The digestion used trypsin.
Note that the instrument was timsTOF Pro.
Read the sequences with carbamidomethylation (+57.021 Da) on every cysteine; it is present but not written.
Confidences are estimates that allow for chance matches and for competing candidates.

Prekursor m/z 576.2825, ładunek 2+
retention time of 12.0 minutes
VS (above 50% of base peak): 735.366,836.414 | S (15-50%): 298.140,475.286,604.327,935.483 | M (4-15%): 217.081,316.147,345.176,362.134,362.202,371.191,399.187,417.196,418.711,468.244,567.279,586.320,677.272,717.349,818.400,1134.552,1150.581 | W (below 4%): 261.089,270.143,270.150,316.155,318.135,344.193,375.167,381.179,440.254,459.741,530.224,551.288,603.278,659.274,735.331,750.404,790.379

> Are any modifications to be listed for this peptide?
No modifications to list.

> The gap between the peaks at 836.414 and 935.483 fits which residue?
The observed gap, 99.069, agrees with the residue mass of valine (V), 99.068.

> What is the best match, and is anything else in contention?
DTVTMEIQSK
Est. probability: 99%

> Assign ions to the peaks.
836.414  y7
735.366  y6
604.327  y5
935.483  y8
298.140  b3-H2O
475.286  y4
417.196  b4
362.202  y3
567.279  precursor-H2O++
217.081  b2
399.187  b4-H2O
818.400  y7-H2O
345.176  y3-NH3
316.147  b3
677.272  b6
362.134  int TME
371.191  int EIQ
418.711  y7++
586.320  y5-H2O
468.244  y8++
261.089  int ME
344.193  y3-H2O
530.224  b5-H2O
659.274  b6-H2O

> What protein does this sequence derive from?
Fumarate reductase 2 (OSM1, P21375), residues 327 to 336.

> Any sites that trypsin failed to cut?
No, none.